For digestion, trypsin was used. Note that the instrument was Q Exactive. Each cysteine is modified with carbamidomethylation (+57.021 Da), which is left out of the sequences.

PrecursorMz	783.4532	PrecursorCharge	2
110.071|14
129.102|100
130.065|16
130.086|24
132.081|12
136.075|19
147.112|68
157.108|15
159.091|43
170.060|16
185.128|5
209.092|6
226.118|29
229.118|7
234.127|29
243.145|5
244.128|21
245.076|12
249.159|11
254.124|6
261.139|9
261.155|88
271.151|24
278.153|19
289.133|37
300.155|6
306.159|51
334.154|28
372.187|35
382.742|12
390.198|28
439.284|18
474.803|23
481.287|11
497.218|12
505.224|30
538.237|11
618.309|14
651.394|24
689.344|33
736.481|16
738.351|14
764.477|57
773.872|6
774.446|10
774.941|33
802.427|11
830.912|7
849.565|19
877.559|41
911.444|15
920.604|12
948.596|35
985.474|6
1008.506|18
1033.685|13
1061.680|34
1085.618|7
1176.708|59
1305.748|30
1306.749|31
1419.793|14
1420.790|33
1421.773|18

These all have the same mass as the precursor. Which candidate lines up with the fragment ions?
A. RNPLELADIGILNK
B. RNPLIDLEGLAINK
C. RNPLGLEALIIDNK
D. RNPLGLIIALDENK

Best fit: D
The matched b and y ions number 7 for A, 7 for B, 8 for C and 21 for D.

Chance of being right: 0.99
Fragment ions: y1-H2O at 129.10, y2 at 261.16, y1 at 147.11, b11 at 1176.71, b7 at 764.48, b8 at 877.56, y3-H2O at 372.19, b9 at 948.60, b10 at 1061.68, y6 at 689.34, parent-NH3 2+ at 774.94, b12 isotope at 1306.75, b12 at 1305.75, y4 at 505.22, y3 at 390.20, b6 at 651.39, b2 at 271.15, y1-NH3 at 130.09, b9 2+ at 474.80, y2-NH3 at 244.13, a8 at 849.57, b8 2+ at 439.28, a7 at 736.48, b13 at 1419.79, y5 at 618.31, a10 at 1033.69, DE internal at 245.08, b7 2+ at 382.74, a9 at 920.60, y7 at 802.43, b4 at 481.29, parent-H2O 2+ at 774.45, y10 at 1085.62, LD internal at 229.12, b2-NH3 at 254.12, ALD internal at 300.16, IA internal at 185.13, y2-H2O at 243.15